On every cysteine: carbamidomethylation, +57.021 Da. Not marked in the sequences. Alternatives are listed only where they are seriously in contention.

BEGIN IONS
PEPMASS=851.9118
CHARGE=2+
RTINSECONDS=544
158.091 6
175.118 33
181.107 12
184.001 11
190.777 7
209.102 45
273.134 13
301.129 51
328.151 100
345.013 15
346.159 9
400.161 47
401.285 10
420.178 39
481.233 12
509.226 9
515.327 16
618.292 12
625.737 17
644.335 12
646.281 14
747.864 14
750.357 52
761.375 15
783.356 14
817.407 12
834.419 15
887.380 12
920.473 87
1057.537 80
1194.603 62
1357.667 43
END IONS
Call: HAHYHHGLTTQTGSR
ID confidence: 90%
Elemental formula: C72H107N27O22 | Theoretical neutral mass: 1701.8084 Da | Mass error: +0.4 ppm | Measured neutral mass: 1701.809 Da | Order not shown by the fragments: H1-A2, G7-S14
Matched peaks: 328.151 is b3-H2O, 920.473 is y9, 1057.537 is y10, 1194.603 is y11, 301.129 is internal HY, 209.102 is b2, 1357.667 is y12, 175.118 is y1, 646.281 is b5, 783.356 is b6, 747.864 is y13^2, 273.134 is internal HY-CO, 481.233 is a4, 618.292 is a5, 181.107 is a2, 509.226 is b4, 346.159 is b3, 158.091 is y1-NH3

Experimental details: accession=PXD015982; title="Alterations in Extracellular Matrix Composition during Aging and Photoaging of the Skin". Organism of origin: Homo sapiens. Recorded for this sample: material: skin, inner arm (sun-protected). Digested with trypsin. Data were collected on LTQ Orbitrap Velos.